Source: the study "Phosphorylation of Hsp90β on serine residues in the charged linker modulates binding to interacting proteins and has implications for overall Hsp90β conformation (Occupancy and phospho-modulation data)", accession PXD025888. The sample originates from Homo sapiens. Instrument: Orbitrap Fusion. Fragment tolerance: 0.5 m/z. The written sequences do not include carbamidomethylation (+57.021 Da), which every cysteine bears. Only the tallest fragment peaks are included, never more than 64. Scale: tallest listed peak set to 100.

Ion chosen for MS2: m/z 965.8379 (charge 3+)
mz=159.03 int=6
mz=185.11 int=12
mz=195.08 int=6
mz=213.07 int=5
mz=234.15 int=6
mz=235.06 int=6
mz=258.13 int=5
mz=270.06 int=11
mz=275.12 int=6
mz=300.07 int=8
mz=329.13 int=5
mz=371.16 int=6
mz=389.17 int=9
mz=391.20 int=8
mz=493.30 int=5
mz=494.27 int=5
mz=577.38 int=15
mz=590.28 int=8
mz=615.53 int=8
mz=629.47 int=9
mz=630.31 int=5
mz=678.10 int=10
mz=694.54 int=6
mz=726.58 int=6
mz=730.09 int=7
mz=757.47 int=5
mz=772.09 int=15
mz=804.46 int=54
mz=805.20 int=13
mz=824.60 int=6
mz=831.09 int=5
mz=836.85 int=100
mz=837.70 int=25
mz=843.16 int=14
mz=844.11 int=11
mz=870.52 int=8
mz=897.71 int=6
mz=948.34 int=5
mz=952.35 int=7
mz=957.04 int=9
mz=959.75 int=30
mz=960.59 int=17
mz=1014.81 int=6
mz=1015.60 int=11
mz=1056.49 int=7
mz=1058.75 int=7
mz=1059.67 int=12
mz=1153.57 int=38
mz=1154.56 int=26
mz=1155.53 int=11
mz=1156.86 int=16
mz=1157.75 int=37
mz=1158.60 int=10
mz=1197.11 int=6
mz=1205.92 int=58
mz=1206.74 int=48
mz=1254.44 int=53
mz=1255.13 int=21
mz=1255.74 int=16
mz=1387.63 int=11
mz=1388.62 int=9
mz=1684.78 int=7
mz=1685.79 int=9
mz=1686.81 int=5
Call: ASETPPPVAQPK(+8.01)PEAPHPGLETTLQER(+10.01) (prob. 0.99)
PTMs: a heavy SILAC label on K12 and a heavy SILAC label on R27; Monoisotopic mass: 2894.4893 Da; Precursor error: +0.9 ppm; From protein: Coiled-coil and C2 domain-containing protein 1A (CC2D1A, Q6P1N0); Protein positions: 117-143; Taxon: Homo sapiens; Stretches of unproven order: A1-S2, E3-T4, P7-Q10, P11-K12, P13-E14, P16-H17, G19-E21, T22-E26
Peak assignments:
ion	m/z
y1	185.11
y6	757.47
y9	1056.49
y10	1153.57
y10^2	577.38
y12	1387.63
y12^2	694.54
y13^2	730.09
y15	1684.78
y15^2	843.16
y17^2	959.75
y21^2	1156.86
y21^3	772.09
y22^2	1205.92
y22^3	804.46
y23^2	1254.44
y23^3	836.85
b2	159.03
b4	389.17
b3-H2O	270.06
b4-H2O	371.16
y10 iso1	1154.56
y12 iso1	1388.62
y15 iso1	1685.79